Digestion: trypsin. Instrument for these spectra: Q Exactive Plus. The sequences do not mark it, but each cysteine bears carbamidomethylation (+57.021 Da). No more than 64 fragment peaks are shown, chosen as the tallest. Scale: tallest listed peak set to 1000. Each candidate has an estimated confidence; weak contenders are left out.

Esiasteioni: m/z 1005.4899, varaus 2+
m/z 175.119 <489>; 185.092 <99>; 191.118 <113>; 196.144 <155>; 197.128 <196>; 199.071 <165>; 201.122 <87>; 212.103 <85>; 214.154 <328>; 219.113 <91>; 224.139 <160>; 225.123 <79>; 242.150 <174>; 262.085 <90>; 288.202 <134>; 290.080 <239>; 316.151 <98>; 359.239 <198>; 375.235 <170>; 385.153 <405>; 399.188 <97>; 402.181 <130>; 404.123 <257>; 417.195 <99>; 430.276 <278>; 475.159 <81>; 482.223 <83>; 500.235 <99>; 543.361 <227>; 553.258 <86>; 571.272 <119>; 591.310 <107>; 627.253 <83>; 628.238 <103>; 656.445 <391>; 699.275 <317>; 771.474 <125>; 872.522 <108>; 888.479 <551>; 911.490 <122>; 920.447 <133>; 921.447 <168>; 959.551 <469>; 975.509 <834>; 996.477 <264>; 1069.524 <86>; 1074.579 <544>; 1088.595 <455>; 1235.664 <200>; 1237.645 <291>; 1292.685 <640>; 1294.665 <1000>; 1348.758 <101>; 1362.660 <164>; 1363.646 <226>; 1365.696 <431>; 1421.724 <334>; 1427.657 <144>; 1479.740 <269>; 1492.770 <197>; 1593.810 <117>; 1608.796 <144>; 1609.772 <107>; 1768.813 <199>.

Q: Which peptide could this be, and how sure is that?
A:
#1 QLCENAGYDSTDILAALR (prob. 90%)

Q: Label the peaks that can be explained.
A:
y1 175.119
y2 288.202
y3 359.239
y4 430.276
y5 543.361
y6 656.445
y7 771.474
y8 872.522
y9 959.551
y10 1074.579
y11 1237.645
y12 1294.665
y13 1365.696
y14 1479.740
y15 1608.796
y16 1768.813
b2 242.150
b3 402.181
b2-18 224.139
b2-17 225.123
b3-17 385.153
b5-18 627.253
b5-17 628.238
b6-17 699.275
a2 214.154
prec-18(2+) 996.477
internal CE-28 262.085
internal CE 290.080
internal CEN 404.123
internal STDI 417.195
internal CENA 475.159

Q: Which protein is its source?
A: T-complex protein 1 subunit eta (PHATRDRAFT_37131, B7G279), residues 447 to 464.